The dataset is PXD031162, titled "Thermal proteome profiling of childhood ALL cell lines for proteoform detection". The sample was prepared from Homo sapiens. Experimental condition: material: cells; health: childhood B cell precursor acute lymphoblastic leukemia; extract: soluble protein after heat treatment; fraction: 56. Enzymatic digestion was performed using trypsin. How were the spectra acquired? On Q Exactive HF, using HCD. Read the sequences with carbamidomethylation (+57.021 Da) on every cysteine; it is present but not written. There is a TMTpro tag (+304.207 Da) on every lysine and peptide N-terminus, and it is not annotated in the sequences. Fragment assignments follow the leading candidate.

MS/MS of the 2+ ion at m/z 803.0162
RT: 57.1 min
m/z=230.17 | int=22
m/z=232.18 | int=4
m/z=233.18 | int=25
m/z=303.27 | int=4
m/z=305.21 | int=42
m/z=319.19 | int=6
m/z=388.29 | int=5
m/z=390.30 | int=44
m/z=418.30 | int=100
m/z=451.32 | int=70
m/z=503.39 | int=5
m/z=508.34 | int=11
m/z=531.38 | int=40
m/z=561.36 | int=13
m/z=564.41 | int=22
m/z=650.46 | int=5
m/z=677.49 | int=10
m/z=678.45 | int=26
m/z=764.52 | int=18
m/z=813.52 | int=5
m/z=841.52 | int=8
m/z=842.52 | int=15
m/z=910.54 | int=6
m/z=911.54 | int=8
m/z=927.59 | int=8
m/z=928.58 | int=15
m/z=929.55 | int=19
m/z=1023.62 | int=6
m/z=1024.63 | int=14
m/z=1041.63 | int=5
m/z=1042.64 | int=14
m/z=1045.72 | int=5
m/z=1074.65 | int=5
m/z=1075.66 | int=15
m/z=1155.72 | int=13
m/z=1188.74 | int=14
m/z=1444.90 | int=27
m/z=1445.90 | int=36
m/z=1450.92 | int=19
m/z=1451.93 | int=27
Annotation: y1 = 451.32, y2 = 564.41, y3 = 677.49, y4 = 764.52, y5 = 927.59, y6 = 1074.65, b1 = 418.30, b2 = 531.38, b3 = 678.45, b4 = 841.52, b6 = 1041.63, b5-H2O = 910.54, b6-H2O = 1023.62, a1 = 390.30, a2 = 503.39, a3 = 650.46, a4 = 813.52, intact tag = 305.21
Match: IIFYSLIK
Assignment confidence: 99%
Mods: only the fixed ones; Molecular formula: C67[13C]14H131N11[15N]4O17; Precursor error: -1.2 ppm; Matched intensity: 56%; Backbone bonds with an ion: 7 of 7; Protein: ATP-dependent RNA helicase SUPV3L1, mitochondrial (SUPV3L1, Q8IYB8); Measured neutral mass: 1604.018 Da